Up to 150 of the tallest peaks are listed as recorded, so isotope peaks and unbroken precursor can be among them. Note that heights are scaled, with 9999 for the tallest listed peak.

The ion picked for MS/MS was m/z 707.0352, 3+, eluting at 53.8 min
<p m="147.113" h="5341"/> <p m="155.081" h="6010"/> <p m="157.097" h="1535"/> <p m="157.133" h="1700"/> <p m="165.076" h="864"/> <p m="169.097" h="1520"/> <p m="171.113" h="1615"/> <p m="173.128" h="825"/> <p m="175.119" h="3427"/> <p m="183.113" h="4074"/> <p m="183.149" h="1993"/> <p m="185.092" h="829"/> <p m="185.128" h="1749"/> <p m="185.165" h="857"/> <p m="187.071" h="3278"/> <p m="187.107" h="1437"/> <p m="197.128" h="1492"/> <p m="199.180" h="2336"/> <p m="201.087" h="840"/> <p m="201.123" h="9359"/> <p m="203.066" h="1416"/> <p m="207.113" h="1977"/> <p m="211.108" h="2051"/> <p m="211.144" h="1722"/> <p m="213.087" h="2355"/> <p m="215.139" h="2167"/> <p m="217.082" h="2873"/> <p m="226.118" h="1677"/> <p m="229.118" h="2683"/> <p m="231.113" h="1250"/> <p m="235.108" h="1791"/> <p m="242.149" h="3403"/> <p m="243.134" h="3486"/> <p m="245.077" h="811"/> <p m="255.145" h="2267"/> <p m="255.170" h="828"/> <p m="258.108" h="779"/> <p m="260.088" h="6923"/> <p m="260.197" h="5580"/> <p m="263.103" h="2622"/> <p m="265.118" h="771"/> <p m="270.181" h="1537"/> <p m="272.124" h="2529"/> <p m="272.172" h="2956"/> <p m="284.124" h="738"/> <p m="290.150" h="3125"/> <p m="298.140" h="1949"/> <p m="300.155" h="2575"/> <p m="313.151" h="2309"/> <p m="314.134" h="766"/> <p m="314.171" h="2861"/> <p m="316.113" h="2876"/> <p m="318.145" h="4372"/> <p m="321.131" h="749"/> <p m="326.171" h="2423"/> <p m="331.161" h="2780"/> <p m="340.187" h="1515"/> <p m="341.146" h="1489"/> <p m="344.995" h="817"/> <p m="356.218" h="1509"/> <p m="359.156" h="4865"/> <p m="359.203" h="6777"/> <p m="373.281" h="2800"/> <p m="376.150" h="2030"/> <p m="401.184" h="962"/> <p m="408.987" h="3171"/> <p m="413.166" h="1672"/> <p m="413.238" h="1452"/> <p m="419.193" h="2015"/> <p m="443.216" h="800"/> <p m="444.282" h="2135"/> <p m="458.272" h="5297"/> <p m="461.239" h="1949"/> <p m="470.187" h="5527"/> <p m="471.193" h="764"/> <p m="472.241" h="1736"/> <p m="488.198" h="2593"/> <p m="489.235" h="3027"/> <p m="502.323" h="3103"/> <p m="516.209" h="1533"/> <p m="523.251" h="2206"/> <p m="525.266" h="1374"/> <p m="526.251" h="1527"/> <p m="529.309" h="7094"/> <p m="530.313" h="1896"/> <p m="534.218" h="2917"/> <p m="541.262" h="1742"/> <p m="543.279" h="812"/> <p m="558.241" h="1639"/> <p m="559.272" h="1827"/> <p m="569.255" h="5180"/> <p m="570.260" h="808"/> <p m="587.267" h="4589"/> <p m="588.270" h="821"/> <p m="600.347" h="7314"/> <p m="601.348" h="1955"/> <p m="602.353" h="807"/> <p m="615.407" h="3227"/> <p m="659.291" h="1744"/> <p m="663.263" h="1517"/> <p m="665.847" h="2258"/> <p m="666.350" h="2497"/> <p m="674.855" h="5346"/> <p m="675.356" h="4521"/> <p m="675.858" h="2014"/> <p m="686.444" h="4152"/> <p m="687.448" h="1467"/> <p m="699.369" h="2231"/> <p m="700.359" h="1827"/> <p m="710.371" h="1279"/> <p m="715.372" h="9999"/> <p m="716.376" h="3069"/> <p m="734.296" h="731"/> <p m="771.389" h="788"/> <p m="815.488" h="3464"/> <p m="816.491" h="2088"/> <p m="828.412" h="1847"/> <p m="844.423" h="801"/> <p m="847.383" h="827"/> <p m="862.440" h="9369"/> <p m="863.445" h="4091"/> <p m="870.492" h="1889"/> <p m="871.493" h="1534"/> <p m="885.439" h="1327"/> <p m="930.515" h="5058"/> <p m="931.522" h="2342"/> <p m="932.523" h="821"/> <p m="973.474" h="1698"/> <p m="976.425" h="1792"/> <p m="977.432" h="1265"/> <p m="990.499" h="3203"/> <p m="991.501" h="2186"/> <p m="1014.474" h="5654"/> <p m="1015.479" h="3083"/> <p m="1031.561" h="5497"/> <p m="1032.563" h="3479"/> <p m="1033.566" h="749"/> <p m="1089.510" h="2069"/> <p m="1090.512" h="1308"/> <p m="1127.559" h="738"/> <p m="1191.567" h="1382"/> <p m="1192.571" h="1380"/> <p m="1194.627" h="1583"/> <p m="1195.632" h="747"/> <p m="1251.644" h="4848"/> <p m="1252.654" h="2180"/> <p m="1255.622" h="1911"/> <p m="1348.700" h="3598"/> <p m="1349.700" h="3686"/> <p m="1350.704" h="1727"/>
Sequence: EVSDGVIAPGYTDEALEILK
Reliability: very high, 99%
Mods: none
Calculated monoisotopic mass: 2118.0732 Da
Precursor error: +5.0 ppm
Bonds covered: 16 of 19
Protein match: AICARFT/IMPCHase bienzyme (purH, C7GEX3)
Precursor neutral mass: 2118.084 Da
Residues the ladder does not order: E1-V2, S3-G5
Ion assignments:
147.113: y1
201.123: a2
211.108: b2-H2O
226.118: internal APG
229.118: b2
260.088: internal SDG
260.197: y2
270.181: internal GVI
272.124: internal DGV
298.140: b3-H2O
314.171: internal EAL
316.113: internal DEA
318.145: internal PGY
356.218: internal LEI
359.156: internal VSDG
373.281: y3
413.166: b4-H2O
419.193: internal PGYT
443.216: internal EALE
470.187: b5-H2O
471.193: b5-H2O isotope
488.198: b5
502.323: y4
534.218: internal PGYTD
559.272: a6
569.255: b6-H2O
570.260: b6-H2O isotope
587.267: b6
588.270: b6 isotope
615.407: y5
663.263: internal PGYTDE
665.847: y12-H2O^2+
666.350: y12-H2O^2+ isotope
674.855: y12^2+
675.356: y12^2+ isotope
675.858: y12^2+ 2nd isotope
686.444: y6
687.448: y6 isotope
710.371: y13^2+
771.389: b8
815.488: y7
816.491: y7 isotope
930.515: y8
931.522: y8 isotope
932.523: y8 2nd isotope
1031.561: y9
1032.563: y9 isotope
1033.566: y9 2nd isotope
1194.627: y10
1195.632: y10 isotope
1251.644: y11
1252.654: y11 isotope
1348.700: y12
1349.700: y12 isotope
1350.704: y12 2nd isotope
Probable co-eluting peptide: YPDLPIEGELQFDAAVSPR/3 at m/z 706.36, with y1 175.119, y2 272.172, y3 359.203, b3 376.150, y4 458.272, b4 489.235, y5 529.309, y6 600.347, b6 699.369, y7 715.372, b7 828.412, y8 862.440, b8 885.439, y9 990.499, b9 1014.474, b10 1127.559, b11 1255.622

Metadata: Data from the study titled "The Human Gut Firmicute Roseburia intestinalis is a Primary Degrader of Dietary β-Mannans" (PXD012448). The sample is from Roseburia intestinalis L1-82. The sample: strain: L1-82; genome: PRJNA30005; medium: YCFA with 0.5% acetylated galactoglucomannan; time: mid-exponential phase. The peptides result from digestion with trypsin. Fragmentation by HCD; spectra measured on Q Exactive.